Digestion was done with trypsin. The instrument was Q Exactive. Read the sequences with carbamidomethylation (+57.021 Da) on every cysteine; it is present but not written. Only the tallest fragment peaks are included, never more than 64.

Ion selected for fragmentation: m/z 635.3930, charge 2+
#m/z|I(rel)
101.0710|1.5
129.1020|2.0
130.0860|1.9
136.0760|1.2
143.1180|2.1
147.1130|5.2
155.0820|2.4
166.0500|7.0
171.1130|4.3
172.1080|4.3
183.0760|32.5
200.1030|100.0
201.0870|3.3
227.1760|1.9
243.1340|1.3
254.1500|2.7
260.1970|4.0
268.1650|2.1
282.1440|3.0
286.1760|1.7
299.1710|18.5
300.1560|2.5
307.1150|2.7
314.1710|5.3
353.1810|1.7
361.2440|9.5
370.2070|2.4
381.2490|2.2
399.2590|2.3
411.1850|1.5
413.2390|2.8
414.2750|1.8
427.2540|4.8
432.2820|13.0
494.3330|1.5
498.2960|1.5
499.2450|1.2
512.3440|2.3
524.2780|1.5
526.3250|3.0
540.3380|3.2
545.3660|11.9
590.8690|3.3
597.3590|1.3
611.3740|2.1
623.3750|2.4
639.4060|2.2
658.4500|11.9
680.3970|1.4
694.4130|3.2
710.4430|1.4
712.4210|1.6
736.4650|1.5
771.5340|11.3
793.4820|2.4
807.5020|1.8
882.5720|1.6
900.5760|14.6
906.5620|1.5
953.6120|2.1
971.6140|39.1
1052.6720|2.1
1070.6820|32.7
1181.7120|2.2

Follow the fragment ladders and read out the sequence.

The 2+ precursor ion, m/z 635.3930, has neutral mass 1268.771 Da.

The y series is read from the C-terminus and starts from water plus a proton (19.018):
y1 147.1130: +128.0952 = K
y2 260.1970: +113.0840 = L/I
y3 361.2440: +101.0470 = T
y4 432.2820: +71.0380 = A
y5 545.3660: +113.0840 = L/I
y6 658.4500: +113.0840 = L/I
y7 771.5340: +113.0840 = L/I
y8 900.5760: +129.0420 = E
y9 971.6140: +71.0380 = A
y10 1070.6820: +99.0680 = V
The gap from the last y ion to the whole peptide (MH+) is 199.10, which corresponds to a gap consistent with A + Q

Starting from a proton (1.007), the b series reads from the N-terminus:
b2 200.1030: +199.0957 = a gap consistent with A + Q
b3 299.1710: +99.0680 = V
b4 370.2070: +71.0360 = A

Reading, N- to C-terminus: <199.0957>VAELLLATLK (unresolved stretches are given as masses). Leu and Ile weigh the same, so both are written L.

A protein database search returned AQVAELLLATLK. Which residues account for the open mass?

199.0957: AQ, 199.096 by calculation
Calculated mass 1268.770 Da; observed 1268.771 Da.

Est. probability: 99%
Peak assignments:
mz,ion
200.1030,b(2)
971.6140,y(9)
1070.6820,y(10)
183.0760,b(2)-NH3
299.1710,b(3)
900.5760,y(8)
432.2820,y(4)
658.4500,y(6)
545.3660,y(5)
771.5340,y(7)
361.2440,y(3)
314.1710,int. AEL
147.1130,y(1)
427.2540,int. AELL
171.1130,int. VA
172.1080,a(2)
260.1970,y(2)
201.0870,int. AE
590.8690,y(11)-H2O²⁺
282.1440,b(3)-NH3
413.2390,int. VAEL
300.1560,int. VAE
370.2070,b(4)
399.2590,int. LLAT
1181.7120,y(11)-NH3
953.6120,y(9)-H2O
143.1180,int. VA-CO
1052.6720,y(10)-H2O
268.1650,int. LAT-H2O
129.1020,y(1)-H2O
227.1760,int. LL
130.0860,y(1)-NH3
414.2750,y(4)-H2O
353.1810,b(4)-NH3
286.1760,int. LAT
882.5720,y(8)-H2O
101.0710,Imm-Q
243.1340,int. EL